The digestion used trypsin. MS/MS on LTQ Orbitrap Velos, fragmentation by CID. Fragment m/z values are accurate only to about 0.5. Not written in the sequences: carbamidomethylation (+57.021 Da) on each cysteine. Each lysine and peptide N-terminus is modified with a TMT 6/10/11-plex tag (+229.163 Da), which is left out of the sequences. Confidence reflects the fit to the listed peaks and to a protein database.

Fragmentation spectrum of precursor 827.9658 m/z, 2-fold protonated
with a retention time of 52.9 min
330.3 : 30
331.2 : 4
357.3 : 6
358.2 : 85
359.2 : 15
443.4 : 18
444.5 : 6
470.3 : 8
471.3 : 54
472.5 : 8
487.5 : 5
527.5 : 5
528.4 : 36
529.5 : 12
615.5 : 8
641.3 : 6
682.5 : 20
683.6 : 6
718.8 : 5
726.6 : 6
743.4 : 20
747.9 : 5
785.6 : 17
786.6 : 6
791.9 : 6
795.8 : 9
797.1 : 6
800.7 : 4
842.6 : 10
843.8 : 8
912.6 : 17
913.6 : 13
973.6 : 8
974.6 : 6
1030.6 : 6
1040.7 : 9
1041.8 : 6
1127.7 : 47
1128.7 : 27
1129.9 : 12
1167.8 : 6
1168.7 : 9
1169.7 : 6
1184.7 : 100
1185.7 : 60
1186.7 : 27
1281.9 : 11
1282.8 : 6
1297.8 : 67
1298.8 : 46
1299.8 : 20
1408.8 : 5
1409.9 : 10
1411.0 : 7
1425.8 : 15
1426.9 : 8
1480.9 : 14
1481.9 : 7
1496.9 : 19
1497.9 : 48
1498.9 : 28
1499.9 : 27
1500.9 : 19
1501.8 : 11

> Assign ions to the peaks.
330.3 (a1); 357.3 (y3-NH3); 358.2 (b1); 359.2 (b1 isotope); 443.4 (a2); 470.3 (y4-NH3); 471.3 (b2); 472.5 (b2 isotope); 528.4 (b3); 529.5 (b3 isotope); 615.5 (y5); 682.5 (b5); 683.6 (b5 isotope); 726.6 (y6-NH3); 743.4 (y6); 785.6 (a6); 842.6 (y7); 912.6 (b7); 973.6 (y8); 974.6 (y8 isotope); 1030.6 (y9); 1040.7 (b8); 1041.8 (b8 isotope); 1127.7 (y10); 1128.7 (y10 isotope); 1167.8 (y11-NH3); 1168.7 (b9); 1169.7 (b9 isotope); 1184.7 (y11); 1185.7 (y11 isotope); 1281.9 (b10); 1282.8 (b10 isotope); 1297.8 (y12); 1298.8 (y12 isotope); 1409.9 (b11); 1411.0 (b11 isotope); 1480.9 (b12); 1481.9 (b12 isotope)

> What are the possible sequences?
QIGPGMVQQLQAR - confident, 99%

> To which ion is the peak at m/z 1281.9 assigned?
The peak at m/z 1281.9 belongs to b10, i.e. the first 10 residues (QIGPGMVQQL), charge 1+.

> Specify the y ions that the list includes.
y5, y6, y7, y8, y9, y10, y11 and y12.

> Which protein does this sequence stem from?
J domain-containing protein (PECAL_4P14430, A0A8J2SVN3), residues 435 to 447 (shared; other genes: 1).